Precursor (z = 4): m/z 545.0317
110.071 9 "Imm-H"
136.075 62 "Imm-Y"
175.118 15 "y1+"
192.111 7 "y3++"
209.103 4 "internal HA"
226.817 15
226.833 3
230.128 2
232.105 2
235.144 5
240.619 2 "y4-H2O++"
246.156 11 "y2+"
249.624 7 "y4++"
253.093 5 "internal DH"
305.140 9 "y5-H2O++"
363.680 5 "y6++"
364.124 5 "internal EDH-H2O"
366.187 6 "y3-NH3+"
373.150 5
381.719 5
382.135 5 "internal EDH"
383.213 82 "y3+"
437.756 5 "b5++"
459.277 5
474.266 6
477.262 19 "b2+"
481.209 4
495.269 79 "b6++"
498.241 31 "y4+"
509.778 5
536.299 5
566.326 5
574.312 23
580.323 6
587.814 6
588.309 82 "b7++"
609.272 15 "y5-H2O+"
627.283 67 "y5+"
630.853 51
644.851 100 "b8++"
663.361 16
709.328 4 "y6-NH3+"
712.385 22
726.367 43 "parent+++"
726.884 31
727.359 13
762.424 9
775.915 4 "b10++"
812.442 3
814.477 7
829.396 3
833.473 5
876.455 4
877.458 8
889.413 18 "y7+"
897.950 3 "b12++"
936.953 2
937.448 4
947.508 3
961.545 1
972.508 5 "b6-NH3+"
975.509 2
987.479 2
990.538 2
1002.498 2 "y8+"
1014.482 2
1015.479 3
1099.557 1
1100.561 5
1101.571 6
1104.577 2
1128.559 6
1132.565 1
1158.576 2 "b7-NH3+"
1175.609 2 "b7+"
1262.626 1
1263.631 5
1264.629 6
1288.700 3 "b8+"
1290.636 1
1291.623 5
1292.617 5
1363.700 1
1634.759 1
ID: [TMTpro]-GDQIRDWLYVEDHAR
Estimated confidence: confident, 99%
Modifications: a TMTpro tag on the N-terminus
Formula: C90[13C]7H146N26[15N]2O29
Cleavages seen: 11 of 14

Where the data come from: The proteins were cleaved with trypsin. Acquisition was done on Orbitrap Fusion Lumos.